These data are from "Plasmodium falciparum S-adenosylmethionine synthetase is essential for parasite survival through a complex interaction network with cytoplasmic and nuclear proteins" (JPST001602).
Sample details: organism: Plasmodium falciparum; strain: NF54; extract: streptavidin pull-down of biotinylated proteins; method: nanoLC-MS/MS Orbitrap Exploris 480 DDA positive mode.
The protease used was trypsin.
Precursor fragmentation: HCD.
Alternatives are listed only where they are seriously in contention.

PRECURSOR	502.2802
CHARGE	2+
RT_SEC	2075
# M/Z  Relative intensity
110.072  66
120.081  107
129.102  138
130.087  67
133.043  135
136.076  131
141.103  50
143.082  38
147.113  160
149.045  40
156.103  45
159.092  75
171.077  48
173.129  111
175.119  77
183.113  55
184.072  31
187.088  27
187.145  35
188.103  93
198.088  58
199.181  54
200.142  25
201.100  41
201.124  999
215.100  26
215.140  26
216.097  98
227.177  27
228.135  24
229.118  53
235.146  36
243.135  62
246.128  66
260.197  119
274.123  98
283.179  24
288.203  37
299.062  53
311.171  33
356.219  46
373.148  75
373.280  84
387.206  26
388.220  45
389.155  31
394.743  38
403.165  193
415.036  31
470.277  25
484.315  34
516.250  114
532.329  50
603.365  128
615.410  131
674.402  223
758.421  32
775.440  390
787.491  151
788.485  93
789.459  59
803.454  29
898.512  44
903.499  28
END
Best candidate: DIC[Carbamidomethyl]LELLK
Chance of being right: 98%
Modifications: carbamidomethylation on C3
Chemical formula: C44H78N10O14S
Theoretical neutral mass: 1002.5420 Da
Explained intensity: 50%
Bonds covered: 5 of 7
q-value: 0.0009
Residues whose order the peaks leave open: D1-I2, L4-E5
Fragment ions:
* 129.10 = y1-H2O+
* 130.09 = y1-NH3+
* 133.04 = immonium C(cam)
* 147.11 = y1+
* 201.12 = a2+
* 229.12 = b2+
* 260.20 = y2+
* 356.22 = int. LEL
* 373.28 = y3+
* 387.21 = int. IC[Carbamidomethyl]L
* 388.22 = y6++
* 389.16 = b3+
* 403.17 = int. C[Carbamidomethyl]LE
* 484.32 = y4-H2O+
* 516.25 = int. IC[Carbamidomethyl]LE
* 615.41 = y5+
* 758.42 = y6-NH3+
* 775.44 = y6+